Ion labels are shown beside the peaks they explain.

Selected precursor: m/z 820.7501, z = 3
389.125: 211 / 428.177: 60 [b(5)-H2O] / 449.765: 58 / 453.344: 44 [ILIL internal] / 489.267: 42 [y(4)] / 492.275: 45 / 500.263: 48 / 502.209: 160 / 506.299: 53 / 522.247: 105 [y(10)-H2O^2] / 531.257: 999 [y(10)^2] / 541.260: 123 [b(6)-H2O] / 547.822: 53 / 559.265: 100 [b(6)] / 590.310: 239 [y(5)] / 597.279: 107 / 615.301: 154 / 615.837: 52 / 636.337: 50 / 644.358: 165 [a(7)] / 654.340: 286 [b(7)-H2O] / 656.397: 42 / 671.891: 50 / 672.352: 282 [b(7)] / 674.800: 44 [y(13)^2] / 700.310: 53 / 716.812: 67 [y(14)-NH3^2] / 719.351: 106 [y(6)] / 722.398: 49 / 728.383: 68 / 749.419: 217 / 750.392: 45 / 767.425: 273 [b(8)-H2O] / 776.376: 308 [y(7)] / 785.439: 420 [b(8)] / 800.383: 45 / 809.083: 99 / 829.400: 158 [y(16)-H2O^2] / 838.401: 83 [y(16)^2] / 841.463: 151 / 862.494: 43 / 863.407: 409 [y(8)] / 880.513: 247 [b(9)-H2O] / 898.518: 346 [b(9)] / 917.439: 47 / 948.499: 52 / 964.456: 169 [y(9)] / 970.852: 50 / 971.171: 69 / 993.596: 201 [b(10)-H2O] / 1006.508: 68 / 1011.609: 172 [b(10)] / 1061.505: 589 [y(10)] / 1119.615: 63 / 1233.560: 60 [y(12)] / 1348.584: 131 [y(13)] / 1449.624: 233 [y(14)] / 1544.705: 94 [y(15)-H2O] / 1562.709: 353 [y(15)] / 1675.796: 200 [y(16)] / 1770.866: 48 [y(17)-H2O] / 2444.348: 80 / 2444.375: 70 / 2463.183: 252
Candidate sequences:
1) EGTASILILLTDGDPTSGETNIDK (99%)
Mass error: +0.2 ppm
Bond coverage: 14 of 23
Measured neutral mass: 2459.228 Da
Residues the ladder does not order: E1-I6, G13-D14, N21-K24

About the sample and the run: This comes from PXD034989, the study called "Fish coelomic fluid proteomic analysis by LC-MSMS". Protein cleavage by trypsin. For these measurements the instrument was timsTOF Pro.